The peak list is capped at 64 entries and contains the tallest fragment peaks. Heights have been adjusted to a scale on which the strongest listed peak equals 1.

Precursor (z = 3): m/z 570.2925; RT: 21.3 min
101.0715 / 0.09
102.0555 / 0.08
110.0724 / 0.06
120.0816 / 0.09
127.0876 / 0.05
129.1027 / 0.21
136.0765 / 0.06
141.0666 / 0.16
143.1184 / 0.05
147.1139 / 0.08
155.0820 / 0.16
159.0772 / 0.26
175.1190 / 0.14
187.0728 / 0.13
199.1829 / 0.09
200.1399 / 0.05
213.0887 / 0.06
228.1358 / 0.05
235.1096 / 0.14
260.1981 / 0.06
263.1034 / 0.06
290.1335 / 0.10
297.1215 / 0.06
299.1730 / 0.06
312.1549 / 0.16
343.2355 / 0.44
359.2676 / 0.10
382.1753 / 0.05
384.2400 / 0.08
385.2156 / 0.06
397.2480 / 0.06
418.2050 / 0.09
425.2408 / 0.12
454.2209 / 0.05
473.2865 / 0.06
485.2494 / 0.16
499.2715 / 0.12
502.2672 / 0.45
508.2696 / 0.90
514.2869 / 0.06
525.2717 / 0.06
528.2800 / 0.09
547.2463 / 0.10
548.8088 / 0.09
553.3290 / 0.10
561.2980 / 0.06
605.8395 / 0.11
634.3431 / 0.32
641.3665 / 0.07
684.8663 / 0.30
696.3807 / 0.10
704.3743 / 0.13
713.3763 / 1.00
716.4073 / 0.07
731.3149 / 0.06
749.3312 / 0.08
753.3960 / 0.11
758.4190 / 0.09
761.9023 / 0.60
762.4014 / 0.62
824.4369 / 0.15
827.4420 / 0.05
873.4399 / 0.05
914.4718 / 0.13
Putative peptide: GEPGTGNVVEAVRHMR
Match confidence: 99%
PTMs: none
Molecular formula: C70H117N25O23S
Monoisotopic mass: 1707.8475 Da
Bonds covered: 9 of 15
Stretches of unproven order: G1-E2, V9-E10, A11-M15
Peak labels: 102.06 [immonium E]; 110.07 [immonium H]; 159.08 [a2]; 175.12 [y1]; 187.07 [b2]; 385.22 [y6++]; 499.27 [y8++]; 508.27 [y14+++]; 548.81 [y9++]; 605.84 [y10++]; 634.34 [y11++]; 684.87 [y12++]; 704.37 [y13-H2O++]; 713.38 [y13++]; 753.40 [y14-NH3++]; 761.90 [y14++]; 762.40 [y14++ isotope]

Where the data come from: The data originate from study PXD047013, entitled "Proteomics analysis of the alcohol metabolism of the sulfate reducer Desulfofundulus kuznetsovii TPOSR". This one is from Desulfofundulus sp. TPOSR. Sample details: strain: TPOSR (DSM 110707); genome: GCF_011393055.1; material: cells; treatment: lactate (20 mM) as electron donor; time: mid-exponential phase. Digested with trypsin. How were the spectra acquired? On Orbitrap Exploris 480, using HCD.